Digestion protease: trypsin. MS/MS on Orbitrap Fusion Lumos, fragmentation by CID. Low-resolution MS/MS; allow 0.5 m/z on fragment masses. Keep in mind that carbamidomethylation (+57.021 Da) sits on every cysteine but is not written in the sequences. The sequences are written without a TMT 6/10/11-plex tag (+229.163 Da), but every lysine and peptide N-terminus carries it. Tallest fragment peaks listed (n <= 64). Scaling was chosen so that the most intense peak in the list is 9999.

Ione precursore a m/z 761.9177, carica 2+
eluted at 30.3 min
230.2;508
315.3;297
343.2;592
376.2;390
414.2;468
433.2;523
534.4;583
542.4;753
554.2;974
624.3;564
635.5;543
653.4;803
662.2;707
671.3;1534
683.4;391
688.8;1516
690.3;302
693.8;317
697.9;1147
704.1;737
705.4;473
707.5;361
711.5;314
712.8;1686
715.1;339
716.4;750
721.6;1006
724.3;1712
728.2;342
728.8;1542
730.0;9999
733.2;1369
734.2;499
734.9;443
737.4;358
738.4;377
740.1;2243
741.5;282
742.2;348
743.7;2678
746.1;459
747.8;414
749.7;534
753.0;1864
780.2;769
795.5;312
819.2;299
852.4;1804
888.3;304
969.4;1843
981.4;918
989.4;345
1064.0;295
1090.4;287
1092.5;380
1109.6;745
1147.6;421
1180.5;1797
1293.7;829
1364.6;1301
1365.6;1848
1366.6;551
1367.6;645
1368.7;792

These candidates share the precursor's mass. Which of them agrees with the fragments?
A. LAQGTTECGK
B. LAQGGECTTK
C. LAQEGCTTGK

LAQEGCTTGK, listed as C. Count the b and y ions that match: 10 for A, 9 for B and 18 for C.

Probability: 0.99
Fragment matches: 376.2 [y1+], 433.2 [y2+], 534.4 [y3+], 635.5 [y4+], 795.5 [y5+], 852.4 [y6+], 981.4 [y7+], 1109.6 [y8+], 1180.5 [y9+], 343.2 [b1+], 414.2 [b2+], 542.4 [b3+], 671.3 [b4+], 888.3 [b6+], 989.4 [b7+], 1090.4 [b8+], 1147.6 [b9+], 1092.5 [y8-NH3+], 653.4 [b4-H2O+], 315.3 [a1+], 753.0 [parent-H2O++]